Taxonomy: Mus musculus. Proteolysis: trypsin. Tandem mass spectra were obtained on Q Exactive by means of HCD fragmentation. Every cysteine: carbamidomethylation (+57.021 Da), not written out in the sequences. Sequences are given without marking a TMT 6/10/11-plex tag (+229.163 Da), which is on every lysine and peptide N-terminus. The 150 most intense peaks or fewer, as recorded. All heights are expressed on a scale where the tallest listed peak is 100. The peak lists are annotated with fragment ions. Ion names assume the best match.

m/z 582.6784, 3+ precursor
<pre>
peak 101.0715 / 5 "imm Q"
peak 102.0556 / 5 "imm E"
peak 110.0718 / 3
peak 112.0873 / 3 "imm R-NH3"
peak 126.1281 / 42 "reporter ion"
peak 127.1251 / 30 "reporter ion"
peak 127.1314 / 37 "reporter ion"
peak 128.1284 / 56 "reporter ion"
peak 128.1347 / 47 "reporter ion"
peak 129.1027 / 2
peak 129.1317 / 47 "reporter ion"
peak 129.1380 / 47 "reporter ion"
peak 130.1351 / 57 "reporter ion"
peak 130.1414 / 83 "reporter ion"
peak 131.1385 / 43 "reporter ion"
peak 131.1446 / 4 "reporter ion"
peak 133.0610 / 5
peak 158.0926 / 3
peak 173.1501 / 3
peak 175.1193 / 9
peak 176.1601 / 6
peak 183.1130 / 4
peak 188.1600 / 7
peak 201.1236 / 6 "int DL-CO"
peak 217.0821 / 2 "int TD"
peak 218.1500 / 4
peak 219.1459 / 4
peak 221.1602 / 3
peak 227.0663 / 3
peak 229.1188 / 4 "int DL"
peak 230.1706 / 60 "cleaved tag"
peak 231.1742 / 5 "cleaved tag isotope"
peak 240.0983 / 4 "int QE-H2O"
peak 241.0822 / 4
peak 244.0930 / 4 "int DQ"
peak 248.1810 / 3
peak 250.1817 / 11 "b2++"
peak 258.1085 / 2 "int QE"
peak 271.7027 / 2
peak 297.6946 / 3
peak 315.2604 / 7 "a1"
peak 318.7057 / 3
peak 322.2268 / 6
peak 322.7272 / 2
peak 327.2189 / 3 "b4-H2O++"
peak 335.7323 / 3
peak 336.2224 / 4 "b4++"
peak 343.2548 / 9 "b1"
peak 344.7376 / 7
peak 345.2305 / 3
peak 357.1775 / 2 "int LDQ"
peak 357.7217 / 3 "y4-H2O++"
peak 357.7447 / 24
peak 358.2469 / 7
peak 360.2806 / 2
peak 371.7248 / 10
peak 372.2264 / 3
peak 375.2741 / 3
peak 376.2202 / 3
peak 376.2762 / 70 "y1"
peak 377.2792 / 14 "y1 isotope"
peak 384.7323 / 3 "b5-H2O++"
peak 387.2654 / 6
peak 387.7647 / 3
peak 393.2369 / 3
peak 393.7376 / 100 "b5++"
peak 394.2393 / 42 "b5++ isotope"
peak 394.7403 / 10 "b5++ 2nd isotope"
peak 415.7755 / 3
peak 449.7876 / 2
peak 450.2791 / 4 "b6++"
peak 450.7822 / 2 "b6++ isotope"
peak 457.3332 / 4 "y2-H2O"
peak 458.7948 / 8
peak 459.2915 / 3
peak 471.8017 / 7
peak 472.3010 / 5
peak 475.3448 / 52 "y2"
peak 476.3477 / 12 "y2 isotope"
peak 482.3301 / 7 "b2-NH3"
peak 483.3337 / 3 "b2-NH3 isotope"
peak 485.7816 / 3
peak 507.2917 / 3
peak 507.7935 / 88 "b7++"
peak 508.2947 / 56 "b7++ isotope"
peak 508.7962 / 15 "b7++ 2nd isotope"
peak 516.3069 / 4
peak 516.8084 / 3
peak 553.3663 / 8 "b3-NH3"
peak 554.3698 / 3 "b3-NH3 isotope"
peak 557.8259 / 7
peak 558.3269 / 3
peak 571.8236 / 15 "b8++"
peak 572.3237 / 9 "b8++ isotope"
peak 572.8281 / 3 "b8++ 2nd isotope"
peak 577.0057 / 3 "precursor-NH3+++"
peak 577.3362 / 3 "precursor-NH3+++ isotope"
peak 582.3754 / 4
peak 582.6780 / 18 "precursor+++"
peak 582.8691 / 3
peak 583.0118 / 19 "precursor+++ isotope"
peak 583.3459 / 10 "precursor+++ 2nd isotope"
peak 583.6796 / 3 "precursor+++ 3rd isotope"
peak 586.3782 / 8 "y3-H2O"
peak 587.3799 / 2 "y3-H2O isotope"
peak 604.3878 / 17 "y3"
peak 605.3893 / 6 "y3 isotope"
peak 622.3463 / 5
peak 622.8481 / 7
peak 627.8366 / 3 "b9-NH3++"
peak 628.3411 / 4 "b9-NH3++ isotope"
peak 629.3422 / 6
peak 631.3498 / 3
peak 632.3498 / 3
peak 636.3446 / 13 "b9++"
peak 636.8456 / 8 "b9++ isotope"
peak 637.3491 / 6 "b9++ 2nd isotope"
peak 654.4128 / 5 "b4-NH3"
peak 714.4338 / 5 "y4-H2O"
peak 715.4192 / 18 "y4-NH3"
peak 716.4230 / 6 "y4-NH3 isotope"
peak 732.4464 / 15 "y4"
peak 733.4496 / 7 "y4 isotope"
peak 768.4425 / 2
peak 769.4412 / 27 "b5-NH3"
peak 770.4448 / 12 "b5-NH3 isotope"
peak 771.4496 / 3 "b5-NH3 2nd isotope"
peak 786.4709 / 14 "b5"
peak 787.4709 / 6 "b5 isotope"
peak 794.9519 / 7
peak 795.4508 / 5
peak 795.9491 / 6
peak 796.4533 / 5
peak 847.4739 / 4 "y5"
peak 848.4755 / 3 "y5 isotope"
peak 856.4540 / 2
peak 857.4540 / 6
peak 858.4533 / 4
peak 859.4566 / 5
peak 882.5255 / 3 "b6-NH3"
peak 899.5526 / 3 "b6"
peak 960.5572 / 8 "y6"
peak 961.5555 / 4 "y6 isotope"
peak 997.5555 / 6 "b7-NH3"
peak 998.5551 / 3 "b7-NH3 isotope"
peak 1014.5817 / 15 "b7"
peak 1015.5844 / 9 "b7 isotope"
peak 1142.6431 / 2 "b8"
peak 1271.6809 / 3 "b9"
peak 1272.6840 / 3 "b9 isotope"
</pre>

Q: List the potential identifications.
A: LRATDLDQEVK
Estimated confidence: very strong

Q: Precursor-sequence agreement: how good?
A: The expected m/z is 582.6769, making the error +2.6 ppm.

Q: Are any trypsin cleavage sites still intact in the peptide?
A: The count is 1, after R2.

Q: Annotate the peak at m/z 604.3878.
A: Ion: y3. m/z: 604.3878. Corresponds to the last 3 residues (EVK), charge 1+.

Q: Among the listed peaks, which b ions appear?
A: b1, b2, b4, b5, b6, b7, b8 and b9.